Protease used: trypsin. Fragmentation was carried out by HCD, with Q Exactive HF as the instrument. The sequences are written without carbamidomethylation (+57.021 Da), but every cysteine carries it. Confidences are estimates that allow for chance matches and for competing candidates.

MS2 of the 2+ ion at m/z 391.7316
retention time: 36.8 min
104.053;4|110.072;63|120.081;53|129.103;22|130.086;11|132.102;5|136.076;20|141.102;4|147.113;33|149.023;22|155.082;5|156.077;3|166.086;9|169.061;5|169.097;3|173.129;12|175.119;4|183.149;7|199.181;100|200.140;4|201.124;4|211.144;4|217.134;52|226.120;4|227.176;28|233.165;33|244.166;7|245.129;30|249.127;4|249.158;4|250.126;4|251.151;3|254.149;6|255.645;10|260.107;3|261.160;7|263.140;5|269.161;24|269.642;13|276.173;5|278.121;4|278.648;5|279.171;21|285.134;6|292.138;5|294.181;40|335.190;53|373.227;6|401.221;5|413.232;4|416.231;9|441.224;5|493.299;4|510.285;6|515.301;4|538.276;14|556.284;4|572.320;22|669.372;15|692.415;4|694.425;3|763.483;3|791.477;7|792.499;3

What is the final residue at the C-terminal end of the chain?
L/I, that is, leucine or isoleucine.

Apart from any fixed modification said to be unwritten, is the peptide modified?
None to report.

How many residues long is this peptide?
The peptide has 7 residues.

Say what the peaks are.
132.102 y1+; 269.161 y2+; 416.231 y3+; 515.301 y4+; 572.320 y5+; 669.372 y6+; 335.190 y6++; 211.144 b2+; 251.151 y2-H2O+; 183.149 a2+; 254.149 int PGV; 401.221 int PGVF; 441.224 int GVFH; 538.276 int PGVFH; 110.072 immonium H; 120.081 immonium F

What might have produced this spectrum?
IPGVFHI - secure, 99%